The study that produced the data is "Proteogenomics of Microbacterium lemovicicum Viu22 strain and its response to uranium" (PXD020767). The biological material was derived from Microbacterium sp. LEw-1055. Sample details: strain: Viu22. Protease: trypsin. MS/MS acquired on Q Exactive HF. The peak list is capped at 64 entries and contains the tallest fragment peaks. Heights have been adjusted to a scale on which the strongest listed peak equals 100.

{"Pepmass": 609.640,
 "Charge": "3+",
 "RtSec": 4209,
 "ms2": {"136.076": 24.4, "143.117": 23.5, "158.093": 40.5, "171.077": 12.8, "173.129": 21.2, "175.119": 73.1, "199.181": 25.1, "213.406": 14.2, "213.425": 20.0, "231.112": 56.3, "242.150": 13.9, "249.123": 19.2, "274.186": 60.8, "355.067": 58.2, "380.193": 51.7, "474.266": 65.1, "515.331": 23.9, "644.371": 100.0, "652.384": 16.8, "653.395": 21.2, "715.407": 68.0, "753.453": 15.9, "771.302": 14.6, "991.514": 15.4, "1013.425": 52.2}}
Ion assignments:
175.119	y1
274.186	y2
474.266	y4
644.371	y6
715.407	y7
380.193	b3
1013.425	b9
158.093	y1-NH3
242.150	int AGI
Likeliest peptide: EIHFANDADVAGIAEVR
P(correct): 90%
Mods: none
Calculated monoisotopic mass: 1825.8959 Da
Matched intensity: 58%
Cleavages seen: 7 of 16
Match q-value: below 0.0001
Order taken from the database: E1-H3, F4-D9, G12-I13, A14-E15